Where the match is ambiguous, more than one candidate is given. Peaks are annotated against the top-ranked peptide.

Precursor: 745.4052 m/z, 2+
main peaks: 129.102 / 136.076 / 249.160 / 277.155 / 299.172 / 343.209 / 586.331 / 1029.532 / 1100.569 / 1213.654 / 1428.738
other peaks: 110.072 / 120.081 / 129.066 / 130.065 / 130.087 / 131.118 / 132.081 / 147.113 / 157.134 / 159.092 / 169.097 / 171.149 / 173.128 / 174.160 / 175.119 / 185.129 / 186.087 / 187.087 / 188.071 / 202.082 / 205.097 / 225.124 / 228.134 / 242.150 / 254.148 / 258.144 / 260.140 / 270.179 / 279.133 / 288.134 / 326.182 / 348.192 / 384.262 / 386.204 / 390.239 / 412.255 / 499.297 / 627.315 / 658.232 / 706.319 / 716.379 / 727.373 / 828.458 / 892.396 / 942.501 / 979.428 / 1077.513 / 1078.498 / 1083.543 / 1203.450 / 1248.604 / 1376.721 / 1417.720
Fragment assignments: [(175.119, "y1 +R"), (343.209, "y3 +PA"), (499.297, "y5 +GV"), (586.331, "y6 +S"), (828.458, "y8 +LE"), (942.501, "y9 +N"), (1029.532, "y10 +S"), (1100.569, "y11 +A"), (1213.654, "y12 +L"), (1376.721, "y13 +Y"), (277.155, "b2 +IY"), (390.239, "b3 +L"), (326.182, "y3-NH3"), (1083.543, "y11-NH3"), (249.160, "a2"), (157.134, "int(LA-CO)"), (169.097, "int(PA)"), (185.129, "int(LA)"), (202.082, "int(SN)"), (228.134, "int(NL)"), (254.148, "int(GVP)"), (348.192, "int(YLA)"), (386.204, "int(LASN)"), (136.076, "imm(Y)")]
Proposed peptides: {"IYLASNLESGVPAR": "99%"}
Calculated mass: 1488.7936 Da
Mass error: +1.5 ppm
Matched intensity: 64%
Cleavages seen: 10 of 13
Cleavage: one end was not made by the enzyme
Order not shown by the fragments: L7-E8, G10-V11, P12-A13

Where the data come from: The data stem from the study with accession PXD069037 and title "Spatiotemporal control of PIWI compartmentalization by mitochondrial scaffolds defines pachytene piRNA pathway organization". The specimen is from Mus musculus. The study asks how the mitochondrial scaffold protein ASZ1 organises pachytene piRNA biogenesis. ASZ1 was immunoprecipitated from adult wild-type mouse testes, with rabbit IgG as the control, and co-purifying proteins were identified by mass spectrometry. Sample conditions: material: testis; genotype: wild type; time: adult; extract: immunoprecipitate. Digestion of the proteins employed trypsin. Which instrument? Q Exactive. Processing: isotope clusters collapsed and converted to charge 1; other peaks left as measured.